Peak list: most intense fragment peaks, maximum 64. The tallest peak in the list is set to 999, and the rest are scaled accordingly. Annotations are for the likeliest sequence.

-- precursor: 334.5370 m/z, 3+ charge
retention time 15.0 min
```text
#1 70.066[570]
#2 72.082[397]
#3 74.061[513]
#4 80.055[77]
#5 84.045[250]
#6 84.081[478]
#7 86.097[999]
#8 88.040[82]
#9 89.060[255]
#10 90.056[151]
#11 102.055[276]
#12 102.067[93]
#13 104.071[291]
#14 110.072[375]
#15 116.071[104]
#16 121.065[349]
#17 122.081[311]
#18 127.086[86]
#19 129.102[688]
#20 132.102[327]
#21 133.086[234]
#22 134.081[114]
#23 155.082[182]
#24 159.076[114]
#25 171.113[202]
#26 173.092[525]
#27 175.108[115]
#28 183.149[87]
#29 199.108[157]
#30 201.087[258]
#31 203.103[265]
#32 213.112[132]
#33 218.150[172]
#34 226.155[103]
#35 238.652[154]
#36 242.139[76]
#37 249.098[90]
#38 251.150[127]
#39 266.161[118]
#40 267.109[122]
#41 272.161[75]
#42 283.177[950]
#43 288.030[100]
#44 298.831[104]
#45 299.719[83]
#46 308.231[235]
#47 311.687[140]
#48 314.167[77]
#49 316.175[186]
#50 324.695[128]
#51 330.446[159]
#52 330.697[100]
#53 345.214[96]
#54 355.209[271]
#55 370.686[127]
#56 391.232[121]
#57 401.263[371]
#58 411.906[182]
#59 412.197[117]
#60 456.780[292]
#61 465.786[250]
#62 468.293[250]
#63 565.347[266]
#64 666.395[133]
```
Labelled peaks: {"imm(L/I)": 86.097, "a2+": 173.092, "imm(K-NH3)": 84.081, "imm(V)": 72.082, "y7++": 401.263, "y1+": 132.102, "y8-H2O++": 456.780, "imm(E)": 102.055, "b2+": 201.087, "y8++": 465.786, "imm(E-H2O)": 84.045, "y5++": 308.231, "y5-NH3++": 299.719, "imm(D)": 88.040}
Assignment: AEADKKKVL, probable
PTMs: none
Molecular formula: C44H80N12O14
Mass error: -2.5 ppm
Backbone bonds with an ion: 4 of 8
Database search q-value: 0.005
From protein: Centrosomal protein of 152 kDa (CEP152, O94986)
Residues: 1153-1161
Taxon: Homo sapiens
Neutral mass: 1000.589 Da
Order not shown by the fragments: A3-D4, K5-V8

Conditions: The sample analysed here came from Homo sapiens. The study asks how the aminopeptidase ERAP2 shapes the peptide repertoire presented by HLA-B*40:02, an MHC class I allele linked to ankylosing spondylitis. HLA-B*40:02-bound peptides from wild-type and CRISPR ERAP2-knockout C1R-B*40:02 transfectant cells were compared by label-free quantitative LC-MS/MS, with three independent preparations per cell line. Sample details: strain: HMy2.C1R transfected with HLA-B*40:02; material: B lymphoblastoid cells; extract: HLA class I-bound peptides (W6/32 immunoaffinity, acid elution). No enzymatic digestion preceded the measurement of these peptides. The peptide ions were fragmented by HCD; the mass spectrometer was Q Exactive.